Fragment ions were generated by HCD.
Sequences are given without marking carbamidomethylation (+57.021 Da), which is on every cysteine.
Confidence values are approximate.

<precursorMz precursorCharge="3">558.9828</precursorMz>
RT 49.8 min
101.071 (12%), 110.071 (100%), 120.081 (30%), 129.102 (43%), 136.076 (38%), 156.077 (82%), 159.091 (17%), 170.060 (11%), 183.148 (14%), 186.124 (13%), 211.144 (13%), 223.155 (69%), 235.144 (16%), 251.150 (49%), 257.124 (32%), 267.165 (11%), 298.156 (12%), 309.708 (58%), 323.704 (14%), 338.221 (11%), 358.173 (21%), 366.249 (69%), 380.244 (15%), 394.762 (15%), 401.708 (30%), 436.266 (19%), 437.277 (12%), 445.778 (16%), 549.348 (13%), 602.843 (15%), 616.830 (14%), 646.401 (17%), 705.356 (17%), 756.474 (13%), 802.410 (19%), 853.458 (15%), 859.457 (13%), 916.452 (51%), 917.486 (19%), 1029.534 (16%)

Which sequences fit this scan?
HIGKPLLGGPFSLTTH
Est. probability: 0.99

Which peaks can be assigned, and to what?
y1 at 156.077, y2 at 257.124, y3 at 358.173, y6 at 705.356, y7 at 802.410, y7++ at 401.708, y9 at 916.452, y10 at 1029.534, b2 at 251.150, b4 at 436.266, b5++ at 267.165, b6 at 646.401, b6++ at 323.704, b7++ at 380.244, b12++ at 602.843, a2 at 223.155, int(PL-CO) at 183.148, int(GK) at 186.124, int(PL) at 211.144, imm. H at 110.071, imm. F at 120.081